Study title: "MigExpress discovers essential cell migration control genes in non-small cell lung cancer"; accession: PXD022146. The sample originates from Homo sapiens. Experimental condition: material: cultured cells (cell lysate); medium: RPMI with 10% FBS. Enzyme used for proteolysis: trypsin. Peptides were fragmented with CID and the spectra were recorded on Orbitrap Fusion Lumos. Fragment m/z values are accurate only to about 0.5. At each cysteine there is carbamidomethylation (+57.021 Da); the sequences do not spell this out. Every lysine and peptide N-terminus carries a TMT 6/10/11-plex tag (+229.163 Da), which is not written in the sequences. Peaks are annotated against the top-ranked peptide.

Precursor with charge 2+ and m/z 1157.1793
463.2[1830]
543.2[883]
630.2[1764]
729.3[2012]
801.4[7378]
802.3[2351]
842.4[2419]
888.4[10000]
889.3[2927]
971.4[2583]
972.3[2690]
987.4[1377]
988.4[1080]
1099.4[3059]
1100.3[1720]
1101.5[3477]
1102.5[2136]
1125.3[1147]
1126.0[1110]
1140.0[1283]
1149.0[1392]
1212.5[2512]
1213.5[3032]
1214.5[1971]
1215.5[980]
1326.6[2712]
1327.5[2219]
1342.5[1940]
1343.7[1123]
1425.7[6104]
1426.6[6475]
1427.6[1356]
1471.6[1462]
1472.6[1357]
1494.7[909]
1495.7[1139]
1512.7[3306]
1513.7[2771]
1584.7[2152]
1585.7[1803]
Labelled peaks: 463.2 -> y2 | 801.4 -> y5 | 888.4 -> y6 | 987.4 -> y7 | 1101.5 -> y8 | 1214.5 -> y9 | 1342.5 -> y10 | 1471.6 -> y11 | 1584.7 -> y12 | 543.2 -> b3 | 630.2 -> b4 | 729.3 -> b5 | 842.4 -> b6 | 971.4 -> b7 | 1099.4 -> b8 | 1212.5 -> b9 | 1326.6 -> b10 | 1425.7 -> b11 | 1512.7 -> b12 | 1494.7 -> b12-H2O | 1495.7 -> b12-NH3 | 1149.0 -> precursor-NH3^2 | 802.3 -> y5 M+1 | 889.3 -> y6 M+1 | 988.4 -> y7 M+1 | 1100.3 -> b8 M+1 | 1102.5 -> y8 M+1 | 1215.5 -> y9 M+1 | 1327.5 -> b10 M+1 | 1343.7 -> y10 M+1 | 1426.6 -> b11 M+1 | 1472.6 -> y11 M+1 | 1513.7 -> b12 M+1 | 1585.7 -> y12 M+1
Top hit: AELSVLEQLNVSPQISK (99%)
Chemical formula: C97[13C]8H179N23[15N]2O32 | Calculated mass: 2312.3357 Da | Precursor mass error: +3.6 ppm | Explained intensity: 89% | Bonds covered: 11 of 16 | From protein: tRNA (guanine(37)-N(1))-methyltransferase (TRMT5, Q32P41) | Taxon: Homo sapiens | Measured neutral mass: 2312.344 Da | Residues whose order the peaks leave open: A1-L3, P13-I15, S16-K17